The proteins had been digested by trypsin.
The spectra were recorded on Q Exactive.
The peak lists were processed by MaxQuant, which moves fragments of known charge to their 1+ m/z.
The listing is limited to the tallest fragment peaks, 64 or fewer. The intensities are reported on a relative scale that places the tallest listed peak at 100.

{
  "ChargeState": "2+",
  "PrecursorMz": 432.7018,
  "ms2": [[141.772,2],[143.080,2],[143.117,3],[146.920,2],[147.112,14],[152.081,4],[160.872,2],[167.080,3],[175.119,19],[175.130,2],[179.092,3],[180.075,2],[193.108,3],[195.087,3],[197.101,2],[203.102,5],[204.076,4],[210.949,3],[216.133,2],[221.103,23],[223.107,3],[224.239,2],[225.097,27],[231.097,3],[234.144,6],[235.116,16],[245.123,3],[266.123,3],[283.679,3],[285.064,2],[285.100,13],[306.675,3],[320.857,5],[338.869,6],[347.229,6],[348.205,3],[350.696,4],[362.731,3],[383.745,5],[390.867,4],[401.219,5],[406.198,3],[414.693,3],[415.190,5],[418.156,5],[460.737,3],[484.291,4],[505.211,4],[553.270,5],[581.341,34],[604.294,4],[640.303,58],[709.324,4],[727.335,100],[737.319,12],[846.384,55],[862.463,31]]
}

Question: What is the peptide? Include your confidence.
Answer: {"HSSFSGSR": "almost certain, 99%"}

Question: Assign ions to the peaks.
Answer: y_1 at 175.119; a_2 at 197.101; b_2 at 225.097; y_2-NH3 at 245.123; y_4 at 406.198; y_5 at 553.270; y_6 at 640.303; y_7-H2O at 709.324; y_7 at 727.335

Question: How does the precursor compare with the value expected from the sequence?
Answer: Referenced to the computed m/z of 432.7016, the error is +0.5 ppm.